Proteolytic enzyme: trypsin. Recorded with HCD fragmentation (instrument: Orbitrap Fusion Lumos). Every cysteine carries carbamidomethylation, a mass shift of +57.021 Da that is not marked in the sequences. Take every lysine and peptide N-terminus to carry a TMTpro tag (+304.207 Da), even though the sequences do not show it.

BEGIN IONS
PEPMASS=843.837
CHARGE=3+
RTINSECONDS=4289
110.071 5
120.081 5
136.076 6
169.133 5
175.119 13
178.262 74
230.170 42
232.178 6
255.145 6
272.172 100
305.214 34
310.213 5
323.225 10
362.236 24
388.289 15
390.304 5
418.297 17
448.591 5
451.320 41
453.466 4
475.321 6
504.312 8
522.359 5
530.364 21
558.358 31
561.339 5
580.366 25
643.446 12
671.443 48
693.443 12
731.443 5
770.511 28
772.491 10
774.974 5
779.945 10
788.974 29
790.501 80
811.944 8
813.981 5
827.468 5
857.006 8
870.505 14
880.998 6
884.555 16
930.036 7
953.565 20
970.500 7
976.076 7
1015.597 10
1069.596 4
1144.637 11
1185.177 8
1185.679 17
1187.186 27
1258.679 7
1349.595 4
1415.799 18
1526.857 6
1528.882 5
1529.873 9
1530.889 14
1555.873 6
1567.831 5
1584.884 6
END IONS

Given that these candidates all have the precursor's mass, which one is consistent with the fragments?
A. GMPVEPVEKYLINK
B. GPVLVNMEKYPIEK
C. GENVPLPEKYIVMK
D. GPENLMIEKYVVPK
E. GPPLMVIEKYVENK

Answer: B
Compare the matched b and y ions: 2 for A, 15 for B, 2 for C, 3 for D and 2 for E.

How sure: secure
Annotation:
- 451.320: y1
- 580.366: y2
- 693.443: y3
- 790.501: y4
- 953.565: y5
- 930.036: y10^2+
- 362.236: b1
- 558.358: b3
- 671.443: b4
- 770.511: b5
- 884.555: b6
- 1015.597: b7
- 1144.637: b8
- 788.974: b9^2+
- 870.505: b10^2+
- 772.491: y4-H2O
- 530.364: a3
- 643.446: a4
- 310.213: int. PVL
- 136.076: imm(Y)
- 305.214: whole tag